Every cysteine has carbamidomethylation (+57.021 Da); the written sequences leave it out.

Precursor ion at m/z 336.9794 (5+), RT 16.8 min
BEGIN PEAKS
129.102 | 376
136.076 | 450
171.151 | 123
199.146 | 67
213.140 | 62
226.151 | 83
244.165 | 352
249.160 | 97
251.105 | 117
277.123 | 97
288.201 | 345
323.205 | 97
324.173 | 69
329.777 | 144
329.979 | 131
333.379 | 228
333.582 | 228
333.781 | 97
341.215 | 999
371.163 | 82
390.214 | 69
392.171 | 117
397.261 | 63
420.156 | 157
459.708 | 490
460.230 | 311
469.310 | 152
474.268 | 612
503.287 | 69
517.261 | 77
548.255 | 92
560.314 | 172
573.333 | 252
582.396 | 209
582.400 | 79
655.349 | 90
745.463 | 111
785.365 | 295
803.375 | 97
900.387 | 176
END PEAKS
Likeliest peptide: EGNHKPGTDYLKPPK - 0.90
Modifications: none; Chemical formula: C75H117N21O23; Theoretical neutral mass: 1679.8631 Da; Error: -1.5 ppm; Explained intensity: 54%; Bond coverage: 5 of 14; Order taken from the database: E1-D9, P14-K15
What each peak is:
BEGIN PEAKS
129.102 | 376 (y1-H2O)
136.076 | 450 (immonium Y)
171.151 | 123 (?)
199.146 | 67 (?)
213.140 | 62 (?)
226.151 | 83 (y2-H2O)
244.165 | 352 (y2)
249.160 | 97 (y6+++)
251.105 | 117 (?)
277.123 | 97 (?)
288.201 | 345 (?)
323.205 | 97 (y3-H2O)
324.173 | 69 (?)
329.777 | 144 (?)
329.979 | 131 (?)
333.379 | 228 (p-H2O^5)
333.582 | 228 (p-NH3^5)
333.781 | 97 (p-NH3^5 M+1)
341.215 | 999 (y3)
371.163 | 82 (?)
390.214 | 69 (?)
392.171 | 117 (?)
397.261 | 63 (?)
420.156 | 157 (b4-H2O)
459.708 | 490 (b9-H2O++)
460.230 | 311 (?)
469.310 | 152 (y4)
474.268 | 612 (?)
503.287 | 69 (?)
517.261 | 77 (?)
548.255 | 92 (b5-H2O)
560.314 | 172 (?)
573.333 | 252 (?)
582.396 | 209 (y5)
582.400 | 79 (?)
655.349 | 90 (?)
745.463 | 111 (y6)
785.365 | 295 (?)
803.375 | 97 (b8-H2O)
900.387 | 176 (?)
END PEAKS

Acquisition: For digestion, trypsin was used.